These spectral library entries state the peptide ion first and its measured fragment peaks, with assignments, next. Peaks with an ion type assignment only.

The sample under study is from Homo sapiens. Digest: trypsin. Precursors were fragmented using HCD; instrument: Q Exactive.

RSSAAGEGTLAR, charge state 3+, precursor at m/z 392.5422
(102.055 49) imm. E
(158.092 13) y1-17
(159.076 20) int(SA)
(175.119 49) y1
(187.071 26) int(GE)
(246.156 49) y2
(331.172 15) b3
(359.240 46) y3
(374.214 39) a4
(402.209 100) b4
(445.251 44) a5
(460.287 25) y4
(473.246 60) b5
(499.298 35) y5-18
(502.272 28) a6
(517.308 100) y5
(530.267 99) b6
(628.339 17) y6-18
(631.315 17) a7
(646.350 14) y6
(659.308 18) b7
(685.362 20) y7-18
(703.372 20) y7
How sure: 99%

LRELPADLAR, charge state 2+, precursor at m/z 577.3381
(158.092 25) y1-17
(175.119 49) y1
(253.166 24) b2-17
(359.240 68) y3
(382.208 20) b3-17
(642.355 38) y6
(755.440 21) y7
(795.434 100) b7
(884.483 33) y8
(908.518 13) b8
(979.555 21) b9
How sure: 99%

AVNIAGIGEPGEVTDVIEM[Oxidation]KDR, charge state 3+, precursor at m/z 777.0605
(143.118 21) a2
(171.113 25) b2
(175.119 11) y1
(187.071 11) int(GE)
(200.139 24) int(NI-28)
(214.119 6) int(VN)
(228.134 20) int(NI)
(284.124 16) int(GEP)
(285.155 67) b3
(299.171 11) int(NIA)
(356.192 10) int(NIAG)
(370.244 13) a4
(383.192 8) int(PGEV)
(398.239 15) b4
(469.276 6) b5
(526.298 6) b6
(599.267 8) int(PGEVTD)
(694.317 9) y5
(720.868 26) y13-64(2+)
(743.862 6) y13-18(2+)
(752.867 100) y13(2+)
(807.400 11) y6
(808.388 7) y14-18(2+)
(845.899 19) y15(2+)
(906.469 11) y7
(930.954 16) y17(2+)
(966.469 16) y18(2+)
(1021.494 11) y8
(1058.544 11) y9-64
(1122.543 24) y9
(1221.611 14) y10
(1440.729 19) y13-64
(1504.729 41) y13
How sure: 99%